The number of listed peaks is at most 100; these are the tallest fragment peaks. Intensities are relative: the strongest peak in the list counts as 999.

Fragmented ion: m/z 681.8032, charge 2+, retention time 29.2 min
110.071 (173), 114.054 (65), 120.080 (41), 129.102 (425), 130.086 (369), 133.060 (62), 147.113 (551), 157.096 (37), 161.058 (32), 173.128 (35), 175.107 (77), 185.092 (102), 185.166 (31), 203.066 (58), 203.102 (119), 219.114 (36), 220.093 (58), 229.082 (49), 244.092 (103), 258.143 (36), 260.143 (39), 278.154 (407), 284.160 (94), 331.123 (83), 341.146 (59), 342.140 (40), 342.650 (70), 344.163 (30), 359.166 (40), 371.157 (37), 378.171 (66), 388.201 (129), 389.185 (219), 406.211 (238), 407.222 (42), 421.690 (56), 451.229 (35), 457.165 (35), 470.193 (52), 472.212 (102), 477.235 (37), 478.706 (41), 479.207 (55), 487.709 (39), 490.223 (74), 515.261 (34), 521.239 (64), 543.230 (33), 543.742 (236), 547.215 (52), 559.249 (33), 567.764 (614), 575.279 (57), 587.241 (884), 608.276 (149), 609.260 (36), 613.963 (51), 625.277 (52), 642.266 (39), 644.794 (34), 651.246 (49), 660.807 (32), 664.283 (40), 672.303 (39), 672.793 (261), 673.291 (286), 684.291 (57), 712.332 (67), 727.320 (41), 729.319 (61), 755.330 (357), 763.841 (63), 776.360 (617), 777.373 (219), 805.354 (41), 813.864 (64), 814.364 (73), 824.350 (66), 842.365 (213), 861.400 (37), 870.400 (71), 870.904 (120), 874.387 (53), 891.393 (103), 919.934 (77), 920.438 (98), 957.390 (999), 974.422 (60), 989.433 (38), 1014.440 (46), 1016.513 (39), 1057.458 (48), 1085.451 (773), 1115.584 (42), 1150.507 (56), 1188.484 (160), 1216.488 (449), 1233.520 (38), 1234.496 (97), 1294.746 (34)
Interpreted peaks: 147.113: y1 +K; 278.154: y2 +M; 406.211: y3 +Q; 521.239: y4 +D; 608.276: y5 +S; 776.360: y7 +PA; 891.393: y8 +D; 567.764: y10 2+ +SR; 625.277: y11 2+ +D; 114.054: b1 +(ac)-A; 229.082: b2 +D; 472.212: b4 +SR; 587.241: b5 +D; 684.291: b6 +P; 342.650: b6 2+; 755.330: b7 +A; 378.171: b7 2+; 842.365: b8 +S; 421.690: b8 2+; 957.390: b9 +D; 479.207: b9 2+; 1085.451: b10 +Q; 543.230: b10 2+; 1216.488: b11 +M; 129.102: y1-H2O; 130.086: y1-NH3; 260.143: y2-H2O; 388.201: y3-H2O; 389.185: y3-NH3; 559.249: y10-NH3 2+; 824.350: b8-H2O; 470.193: b9-H2O 2+; 814.364: a8; 1057.458: a10; 672.793: p-H2O 2+; 673.291: p-NH3 2+; 203.066: DS internal; 244.092: DQ internal; 331.123: SDQ internal; 359.166: DSR internal; 371.157: DPAS internal
Candidates, best first:
1. (ac)-ADSRDPASDQMK - confident, 99%
Calculated monoisotopic mass: 1361.5881 Da
Error: +2.7 ppm
Bond coverage: 10 of 11
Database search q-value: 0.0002
Organism: Rattus norvegicus
Order not fixed by the main ion series: S3-R4

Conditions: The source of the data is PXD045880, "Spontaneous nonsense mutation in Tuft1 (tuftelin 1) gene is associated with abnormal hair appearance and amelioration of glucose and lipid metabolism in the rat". Species: Rattus norvegicus. The peptides result from digestion with trypsin. The measurements used Orbitrap Exploris 480 as the mass spectrometer and HCD for fragmentation.